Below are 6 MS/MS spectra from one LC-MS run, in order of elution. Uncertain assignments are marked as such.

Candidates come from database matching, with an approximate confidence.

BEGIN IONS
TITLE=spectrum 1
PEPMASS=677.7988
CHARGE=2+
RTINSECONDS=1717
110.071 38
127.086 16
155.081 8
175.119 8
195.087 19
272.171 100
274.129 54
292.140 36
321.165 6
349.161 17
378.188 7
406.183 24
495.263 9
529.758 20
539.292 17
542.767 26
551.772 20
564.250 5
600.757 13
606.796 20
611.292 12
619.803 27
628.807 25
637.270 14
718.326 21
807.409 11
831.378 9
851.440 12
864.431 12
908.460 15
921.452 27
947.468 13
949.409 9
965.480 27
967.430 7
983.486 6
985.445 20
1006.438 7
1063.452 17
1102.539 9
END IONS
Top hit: GPHGGPSQPTS[Phospho]PR (confidence 98%)
Chemical formula: C53H84N19O21P
Theoretical neutral mass: 1353.5827 Da
Matched intensity: 73%
Cleavages seen: 7 of 12
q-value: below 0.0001
Peaks accounted for: {"272.171": "y2", "274.129": "b3-H2O", "110.071": "imm H", "292.140": "b3", "965.480": "y10-H3PO4", "628.807": "parent-H3PO4++", "406.183": "b5", "718.326": "b8", "985.445": "b11-H3PO4", "551.772": "y11-H3PO4++", "195.087": "int(HG)", "1063.452": "y10", "539.292": "y5-H3PO4", "349.161": "b4", "127.086": "a2", "908.460": "y9-H3PO4", "637.270": "y5", "600.757": "y11++", "851.440": "y8-H3PO4", "1102.539": "y11-H3PO4", "949.409": "y8", "175.119": "y1", "155.081": "b2", "1006.438": "y9", "378.188": "a5", "321.165": "a4"}

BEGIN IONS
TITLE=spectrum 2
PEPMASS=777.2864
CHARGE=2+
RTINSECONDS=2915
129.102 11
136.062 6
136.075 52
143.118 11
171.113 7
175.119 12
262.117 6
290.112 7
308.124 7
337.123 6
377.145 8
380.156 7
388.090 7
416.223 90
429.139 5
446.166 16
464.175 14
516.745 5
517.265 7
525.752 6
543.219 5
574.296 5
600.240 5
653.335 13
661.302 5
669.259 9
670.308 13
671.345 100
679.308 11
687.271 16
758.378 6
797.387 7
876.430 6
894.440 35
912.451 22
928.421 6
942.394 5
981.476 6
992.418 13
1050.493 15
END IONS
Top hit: SGYS[Phospho]SPGS[Phospho]PGTPGSR (confidence 55%); else S[Phospho]GYSSPGS[Phospho]PGTPGSR (confidence 25%); else SGYSS[Phospho]PGS[Phospho]PGTPGSR (confidence 15%)
Peaks accounted for for the leading candidate: {"671.345": "y7", "416.223": "y4", "136.075": "imm Y", "894.440": "y10-H3PO4", "464.175": "b5-H3PO4", "653.335": "y7-H2O", "992.418": "y10", "175.119": "y1", "377.145": "b4-H3PO4", "388.090": "int(GYS[Phospho])", "308.124": "b3", "797.387": "y9-H3PO4", "290.112": "b3-H2O", "981.476": "y11-H3PO4", "574.296": "y6"}

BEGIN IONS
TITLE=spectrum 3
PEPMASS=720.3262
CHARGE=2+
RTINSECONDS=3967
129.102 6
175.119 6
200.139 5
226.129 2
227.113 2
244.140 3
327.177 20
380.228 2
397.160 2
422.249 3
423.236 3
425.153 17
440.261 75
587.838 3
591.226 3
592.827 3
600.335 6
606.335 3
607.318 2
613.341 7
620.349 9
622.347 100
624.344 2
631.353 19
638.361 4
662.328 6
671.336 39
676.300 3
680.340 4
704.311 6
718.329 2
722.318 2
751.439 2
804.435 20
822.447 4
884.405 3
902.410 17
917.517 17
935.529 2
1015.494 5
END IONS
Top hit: SRT[Phospho]PSLPT[Phospho]PPAR (confidence 85%); else something unlisted (confidence 15%)
Chemical formula: C55H96N18O23P2
Theoretical neutral mass: 1438.6371 Da
Matched intensity: 54%
Cleavages seen: 5 of 11
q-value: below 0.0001
Protein match: Microtubule-associated protein tau (MAPT, P57786)
Peaks accounted for: {"440.261": "y4", "671.336": "parent-H3PO4++", "327.177": "b3-H3PO4", "902.410": "b8-H3PO4", "425.153": "b3", "917.517": "y9-H3PO4", "620.349": "y6-H3PO4", "175.119": "y1", "704.311": "b6-H2O", "1015.494": "y9", "423.236": "y4-NH3", "244.140": "b2", "422.249": "y4-H2O", "591.226": "b5-H2O", "718.329": "y6", "624.344": "b6-H3PO4", "226.129": "b2-H2O", "722.318": "b6", "227.113": "b2-NH3", "397.160": "a3"}

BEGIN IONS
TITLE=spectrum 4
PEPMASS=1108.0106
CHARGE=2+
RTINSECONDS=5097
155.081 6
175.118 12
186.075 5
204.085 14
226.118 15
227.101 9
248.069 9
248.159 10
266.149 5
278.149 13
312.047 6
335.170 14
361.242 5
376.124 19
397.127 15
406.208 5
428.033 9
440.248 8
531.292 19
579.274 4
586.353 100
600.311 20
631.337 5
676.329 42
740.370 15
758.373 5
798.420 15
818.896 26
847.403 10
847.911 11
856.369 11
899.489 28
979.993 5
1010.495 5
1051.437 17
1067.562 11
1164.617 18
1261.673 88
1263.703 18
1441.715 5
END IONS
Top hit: GTS[Phospho]PVGPPT[Phospho]PPPAPTDPQLTK (confidence 90%); else GT[Phospho]SPVGPPT[Phospho]PPPAPTDPQLTK (confidence 10%)
Chemical formula: C92H149N23O36P2
Theoretical neutral mass: 2214.0011 Da
Matched intensity: 61%
Cleavages seen: 9 of 20
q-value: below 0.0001
Peaks accounted for for the leading candidate: {"586.353": "y5", "1261.673": "y12", "899.489": "y8", "818.896": "y15++", "376.124": "int(PPT[Phospho])", "1164.617": "y11", "226.118": "int(PQ)", "798.420": "y16-H3PO4++", "847.911": "y16++ M+1", "1067.562": "y10", "856.369": "b9-H3PO4", "248.159": "y2", "847.403": "y16++", "440.248": "int(PQLT)", "155.081": "int(GP)", "631.337": "y12++", "361.242": "y3", "979.993": "y19-H3PO4++", "266.149": "int(PPA)", "579.274": "int(PPAPTD)"}

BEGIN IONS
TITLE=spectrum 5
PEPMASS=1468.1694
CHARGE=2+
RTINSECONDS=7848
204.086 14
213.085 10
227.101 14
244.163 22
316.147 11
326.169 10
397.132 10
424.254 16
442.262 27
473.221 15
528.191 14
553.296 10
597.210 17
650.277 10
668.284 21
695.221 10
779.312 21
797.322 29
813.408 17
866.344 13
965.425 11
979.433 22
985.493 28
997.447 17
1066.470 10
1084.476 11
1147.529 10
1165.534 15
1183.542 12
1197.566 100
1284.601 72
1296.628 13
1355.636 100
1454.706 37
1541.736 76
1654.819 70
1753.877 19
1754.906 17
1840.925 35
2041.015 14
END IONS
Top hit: SLS[Phospho]PDDAESLSVLSVASPDTANQEPTPK (confidence 75%); else S[Phospho]LSPDDAESLSVLSVASPDTANQEPTPK (confidence 15%)
Peaks accounted for for the leading candidate: {"1197.566": "y11", "1355.636": "y13", "1541.736": "y15", "1284.601": "y12", "1654.819": "y16", "1454.706": "y14", "1840.925": "y18", "797.322": "b8-H3PO4", "985.493": "y9", "442.262": "y4", "244.163": "y2", "668.284": "b7-H3PO4", "1753.877": "y17", "813.408": "y7", "997.447": "b10-H3PO4", "424.254": "y4-H2O", "2041.015": "y20", "227.101": "int(EP)", "528.191": "int(PDDAE)", "1296.628": "b13-H3PO4", "1183.542": "b12-H3PO4", "1084.476": "b11-H3PO4", "695.221": "b6", "213.085": "int(PD)", "553.296": "y5-H2O"}

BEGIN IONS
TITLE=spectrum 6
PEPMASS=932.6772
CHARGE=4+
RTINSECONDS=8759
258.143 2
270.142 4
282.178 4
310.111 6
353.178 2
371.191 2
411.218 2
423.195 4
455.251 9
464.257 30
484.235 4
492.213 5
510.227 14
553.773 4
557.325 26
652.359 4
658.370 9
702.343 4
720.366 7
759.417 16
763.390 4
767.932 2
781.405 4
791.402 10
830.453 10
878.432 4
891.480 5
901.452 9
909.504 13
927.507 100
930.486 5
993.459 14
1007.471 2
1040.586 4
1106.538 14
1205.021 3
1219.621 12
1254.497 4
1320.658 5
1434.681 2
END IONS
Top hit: GHDLSPLASDILTNTS[Phospho]GSM[Oxidation]DEGDDYLPATTPALEK (confidence 35%); else GHDLSPLASDILTNTSGS[Phospho]M[Oxidation]DEGDDYLPATTPALEK (confidence 30%); else GHDLSPLASDILTNT[Phospho]SGSM[Oxidation]DEGDDYLPATTPALEK (confidence 20%); else something unlisted (confidence 15%)
Peaks accounted for for the leading candidate: {"927.507": "y9", "464.257": "y9++", "557.325": "y5", "759.417": "y7", "1106.538": "b11", "510.227": "b5", "993.459": "b10", "909.504": "y9-H2O", "1219.621": "b12", "830.453": "y8", "791.402": "b8", "658.370": "y6", "455.251": "y9-H2O++", "720.366": "b7", "310.111": "b3", "492.213": "b5-H2O", "1320.658": "b13", "484.235": "int(PLASD)", "270.142": "int(PAT)", "553.773": "b11++", "423.195": "b4", "1040.586": "y10", "878.432": "b9", "282.178": "int(PLA)", "258.143": "y2-H2O", "411.218": "int(PALE)", "371.191": "int(PATT)"}

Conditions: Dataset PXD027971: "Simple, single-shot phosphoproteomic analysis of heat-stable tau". Species listed for the study: Macaca mulatta and Rattus norvegicus. Proteolysis was carried out with trypsin. Spectra were acquired on Q Exactive.